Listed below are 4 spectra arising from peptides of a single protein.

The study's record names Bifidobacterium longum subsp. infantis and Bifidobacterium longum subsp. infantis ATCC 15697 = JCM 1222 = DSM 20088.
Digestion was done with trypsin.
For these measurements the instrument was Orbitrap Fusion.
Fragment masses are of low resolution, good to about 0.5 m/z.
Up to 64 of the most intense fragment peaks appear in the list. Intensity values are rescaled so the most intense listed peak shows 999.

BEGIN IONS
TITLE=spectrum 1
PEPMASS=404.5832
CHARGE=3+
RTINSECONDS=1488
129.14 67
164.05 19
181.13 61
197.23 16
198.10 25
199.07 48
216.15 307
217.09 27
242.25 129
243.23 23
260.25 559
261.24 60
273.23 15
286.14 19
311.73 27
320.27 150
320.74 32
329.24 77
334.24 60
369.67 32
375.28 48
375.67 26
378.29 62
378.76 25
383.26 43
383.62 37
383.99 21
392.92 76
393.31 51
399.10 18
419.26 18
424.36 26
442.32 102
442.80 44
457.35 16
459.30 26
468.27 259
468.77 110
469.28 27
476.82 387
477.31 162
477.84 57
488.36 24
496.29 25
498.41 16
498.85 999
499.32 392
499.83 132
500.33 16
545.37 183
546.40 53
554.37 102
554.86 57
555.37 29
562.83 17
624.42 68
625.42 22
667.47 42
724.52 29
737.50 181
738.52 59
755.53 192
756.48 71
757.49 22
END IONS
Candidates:
1. SQLKPIGIDLK (0.98)
Matched peaks:
129.14	y1-H2O
198.10	b2-H2O
199.07	b2-NH3
216.15	b2
242.25	y2-H2O
260.25	y2
329.24	b3
334.24	b6++
375.28	y3
378.29	y7++
442.32	y8++
457.35	b4
468.27	b9-NH3++ or b9-H2O++
476.82	b9++
488.36	y4
498.85	y9++
545.37	y5
546.40	y5 isotope
554.37	b5
667.47	b6
724.52	b7
737.50	y7-H2O
755.53	y7
756.48	y7 isotope

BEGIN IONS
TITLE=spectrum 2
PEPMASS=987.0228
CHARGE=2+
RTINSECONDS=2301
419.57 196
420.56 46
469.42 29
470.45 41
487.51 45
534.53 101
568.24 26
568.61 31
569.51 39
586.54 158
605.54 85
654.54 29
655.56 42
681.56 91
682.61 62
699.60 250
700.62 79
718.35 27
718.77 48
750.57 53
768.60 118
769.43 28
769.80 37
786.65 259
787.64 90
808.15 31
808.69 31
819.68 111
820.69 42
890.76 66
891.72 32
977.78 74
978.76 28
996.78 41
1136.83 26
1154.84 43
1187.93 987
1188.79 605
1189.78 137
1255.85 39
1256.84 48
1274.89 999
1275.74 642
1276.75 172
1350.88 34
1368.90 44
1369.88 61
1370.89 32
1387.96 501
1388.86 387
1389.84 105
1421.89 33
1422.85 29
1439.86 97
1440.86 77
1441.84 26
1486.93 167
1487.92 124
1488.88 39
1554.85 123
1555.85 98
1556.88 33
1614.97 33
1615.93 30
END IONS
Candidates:
1. SGDVQVLSPISATLADPFR (0.99)
Matched peaks:
419.57	y3
420.56	y3 isotope
469.42	b5-H2O
470.45	b5-NH3
487.51	b5
534.53	y4
568.61	b6-H2O
569.51	b6-NH3
586.54	b6
605.54	y5
681.56	b7-H2O
699.60	b7
768.60	b8-H2O
769.43	b8-H2O isotope
786.65	b8
787.64	b8 isotope
808.15	y15++
819.68	y7
820.69	y7 isotope
890.76	y8
891.72	y8 isotope
977.78	y9
996.78	b10
1136.83	b12-H2O
1154.84	b12
1187.93	y11
1188.79	y11 isotope
1255.85	b13
1256.84	y12-H2O
1274.89	y12
1275.74	y12 isotope
1350.88	b14-H2O
1368.90	b14
1369.88	y13-H2O
1387.96	y13
1388.86	y13 isotope
1421.89	b15-H2O
1422.85	b15-H2O isotope
1439.86	b15
1440.86	b15 isotope
1486.93	y14
1487.92	y14 isotope

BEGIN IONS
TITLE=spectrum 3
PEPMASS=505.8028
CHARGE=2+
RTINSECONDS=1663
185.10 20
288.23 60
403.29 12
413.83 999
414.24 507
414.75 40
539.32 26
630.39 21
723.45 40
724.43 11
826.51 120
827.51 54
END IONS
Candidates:
1. LAPVNLDIR (0.99)
Matched peaks:
185.10	b2
288.23	y2
403.29	y3
413.83	y7++
630.39	y5
723.45	b7
724.43	b7 isotope
826.51	y7
827.51	y7 isotope

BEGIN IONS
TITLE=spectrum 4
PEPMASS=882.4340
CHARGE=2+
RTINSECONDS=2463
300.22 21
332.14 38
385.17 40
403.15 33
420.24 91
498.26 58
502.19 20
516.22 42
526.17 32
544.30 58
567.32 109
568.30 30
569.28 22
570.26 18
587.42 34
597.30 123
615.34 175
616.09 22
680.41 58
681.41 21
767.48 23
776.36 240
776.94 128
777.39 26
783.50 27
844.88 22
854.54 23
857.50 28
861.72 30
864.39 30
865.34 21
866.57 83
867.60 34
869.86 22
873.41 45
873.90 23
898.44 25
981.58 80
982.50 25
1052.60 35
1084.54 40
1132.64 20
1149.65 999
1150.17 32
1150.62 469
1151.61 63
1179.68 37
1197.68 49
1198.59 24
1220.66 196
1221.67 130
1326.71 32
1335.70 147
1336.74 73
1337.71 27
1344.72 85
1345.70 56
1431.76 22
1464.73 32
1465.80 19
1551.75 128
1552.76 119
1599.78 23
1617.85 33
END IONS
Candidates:
1. IVSEDAPADWLFSWK (0.99)
Matched peaks:
300.22	b3
403.15	y3-NH3
420.24	y3
516.22	a5
544.30	b5
567.32	y4
568.30	y4 isotope
587.42	a6
597.30	b6-H2O
615.34	b6
680.41	y5
681.41	y5 isotope
776.36	y13++
783.50	b8
866.57	y6
867.60	y6 isotope
898.44	b9
981.58	y7
982.50	y7 isotope
1052.60	y8
1084.54	b10
1132.64	y9-NH3
1149.65	y9
1179.68	b11-H2O
1197.68	b11
1198.59	b11 isotope
1220.66	y10
1221.67	y10 isotope
1326.71	b12-H2O
1335.70	y11
1336.74	y11 isotope
1344.72	b12
1345.70	b12 isotope
1431.76	b13
1464.73	y12
1465.80	y12 isotope
1551.75	y13
1552.76	y13 isotope
1599.78	b14-H2O
1617.85	b14

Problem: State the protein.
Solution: Extracellular solute-binding protein, family 5 (Blon_2012, B7GUD3, Bifidobacterium longum).

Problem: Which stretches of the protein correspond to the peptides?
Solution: LAPVNLDIR (96-104), SGDVQVLSPISATLADPFR (291-309), SQLKPIGIDLK (425-435), IVSEDAPADWLFSWK (510-524).

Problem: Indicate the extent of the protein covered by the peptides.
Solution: Of 554 residues, they cover 54 (10%).